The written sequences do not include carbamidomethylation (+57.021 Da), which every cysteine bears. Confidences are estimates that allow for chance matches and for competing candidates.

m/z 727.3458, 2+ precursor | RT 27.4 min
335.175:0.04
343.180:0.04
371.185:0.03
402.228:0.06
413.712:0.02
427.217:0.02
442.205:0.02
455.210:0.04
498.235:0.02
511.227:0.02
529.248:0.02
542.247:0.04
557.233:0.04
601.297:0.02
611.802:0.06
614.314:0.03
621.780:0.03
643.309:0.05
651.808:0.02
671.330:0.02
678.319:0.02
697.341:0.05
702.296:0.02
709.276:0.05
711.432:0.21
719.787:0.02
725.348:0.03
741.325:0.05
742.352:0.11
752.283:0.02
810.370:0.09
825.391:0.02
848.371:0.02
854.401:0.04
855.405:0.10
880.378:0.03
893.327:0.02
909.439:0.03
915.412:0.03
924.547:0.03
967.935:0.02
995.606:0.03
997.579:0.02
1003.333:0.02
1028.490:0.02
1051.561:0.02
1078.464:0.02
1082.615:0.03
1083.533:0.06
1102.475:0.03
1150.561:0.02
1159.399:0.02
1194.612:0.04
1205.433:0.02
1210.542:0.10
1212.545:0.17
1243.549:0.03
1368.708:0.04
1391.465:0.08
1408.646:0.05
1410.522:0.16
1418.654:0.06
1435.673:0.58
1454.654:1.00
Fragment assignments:
mz,ion
335.175,y3
498.235,y4
741.325,y6
854.401,y7
1083.533,y9
1212.545,y10
455.210,b4-NH3
825.391,b7-NH3
Leading candidate: QIETQLENYMGK
Probability: 0.90
Modifications: none
Chemical formula: C62H100N16O22S
Calculated monoisotopic mass: 1452.6919 Da
Precursor mass error: -10.2 ppm
Matched intensity: 10%
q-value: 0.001
Species: Periconia digitata
Neutral mass: 1452.677 Da
Order not fixed by the main ion series: Q1-I2, T4-Q5, E7-N8, M10-K12

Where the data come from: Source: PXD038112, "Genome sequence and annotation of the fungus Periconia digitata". Sample origin: Periconia digitata. Sample details: strain: Y3 (CNCM I-4278); material: mycelium. Protease: trypsin. Mass spectrometer used: timsTOF Pro.